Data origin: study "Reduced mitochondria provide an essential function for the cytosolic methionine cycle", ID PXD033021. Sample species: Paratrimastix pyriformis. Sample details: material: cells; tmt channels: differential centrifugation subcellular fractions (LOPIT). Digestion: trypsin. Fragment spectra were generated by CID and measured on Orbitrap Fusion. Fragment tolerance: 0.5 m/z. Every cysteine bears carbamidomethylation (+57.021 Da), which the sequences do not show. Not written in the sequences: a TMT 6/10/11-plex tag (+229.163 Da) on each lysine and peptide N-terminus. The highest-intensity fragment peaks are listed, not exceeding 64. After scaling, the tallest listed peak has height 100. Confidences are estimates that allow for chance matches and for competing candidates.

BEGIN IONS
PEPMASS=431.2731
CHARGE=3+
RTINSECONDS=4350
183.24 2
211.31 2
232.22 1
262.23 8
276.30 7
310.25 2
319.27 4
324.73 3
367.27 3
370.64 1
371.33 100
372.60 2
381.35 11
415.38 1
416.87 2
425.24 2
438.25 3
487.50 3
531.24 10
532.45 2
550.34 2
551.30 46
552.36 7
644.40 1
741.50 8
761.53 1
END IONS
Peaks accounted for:
y2 232.22
b3 2+ 276.30
y3 319.27
b4 2+ 324.73
b1 367.27
y7 2+ 371.33
b5 2+ 381.35
b2 438.25
b7 2+ 487.50
y5 or b8 2+ 531.24
b9-H2O 2+ 550.34
b3 551.30
b3 iso1 552.36
y6 644.40
y7 741.50
b5 761.53
What it could be:
1. HAIPIVLSGR (near certain, 99%)
PTMs: only the fixed ones
Elemental formula: C56[13C]4H103N16[15N]O14
Calculated monoisotopic mass: 1290.7975 Da
Mass error: -0.0 ppm
Bonds covered: 7 of 9
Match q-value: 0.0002
Protein: RNA helicase (PAPYR_5201, A0ABQ8UI66)
Protein positions: 196-205
Organism: Paratrimastix pyriformis
Order taken from the database: V6-L7, G9-R10